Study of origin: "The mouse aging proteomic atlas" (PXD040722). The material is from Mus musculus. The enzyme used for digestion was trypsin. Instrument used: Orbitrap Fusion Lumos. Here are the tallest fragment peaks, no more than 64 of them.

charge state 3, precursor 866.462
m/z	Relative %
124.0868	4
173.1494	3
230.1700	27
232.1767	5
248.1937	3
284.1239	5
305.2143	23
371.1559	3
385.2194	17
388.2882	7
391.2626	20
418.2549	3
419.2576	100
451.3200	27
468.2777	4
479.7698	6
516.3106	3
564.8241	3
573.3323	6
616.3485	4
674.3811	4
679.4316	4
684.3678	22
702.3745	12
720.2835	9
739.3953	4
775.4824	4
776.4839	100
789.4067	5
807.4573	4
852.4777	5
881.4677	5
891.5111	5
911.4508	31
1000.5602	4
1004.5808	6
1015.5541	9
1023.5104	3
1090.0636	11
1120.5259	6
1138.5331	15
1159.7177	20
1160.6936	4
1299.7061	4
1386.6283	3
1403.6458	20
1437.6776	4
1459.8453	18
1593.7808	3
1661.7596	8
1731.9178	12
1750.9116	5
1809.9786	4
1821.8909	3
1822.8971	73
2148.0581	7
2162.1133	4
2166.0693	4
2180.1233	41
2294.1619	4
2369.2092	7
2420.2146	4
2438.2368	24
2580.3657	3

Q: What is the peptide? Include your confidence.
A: (tmtpro)-NPGESSFDLADRLDPVEK(tmtpro) (confident, 99%)

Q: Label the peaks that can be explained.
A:
451.3200	y1
679.4316	y3
776.4839	y4
891.5111	y5
1160.6936	y7
1459.8453	y10
1090.0636	y17^2
419.2576	b1
516.3106	b2
573.3323	b3
702.3745	b4
789.4067	b5
1023.5104	b7
1138.5331	b8
1437.6776	b11
1593.7808	b12
1821.8909	b14
911.4508	b14^2
684.3678	b4-18
1120.5259	b8-18
391.2626	a1
674.3811	a4
284.1239	int. PGE
371.1559	int. PGES
385.2194	int. DRL
305.2143	tag ion

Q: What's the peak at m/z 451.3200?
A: m/z 451.3200, ion y1, the last residue (K), charge 1+.

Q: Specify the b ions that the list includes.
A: b1, b2, b3, b4, b5, b7, b8, b11, b12 and b14.

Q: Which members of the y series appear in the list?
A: y1, y3, y4, y5, y7, y10 and y17.

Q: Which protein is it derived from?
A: Extracellular superoxide dismutase [Cu-Zn] (Sod3, O09164), residues 21 to 38.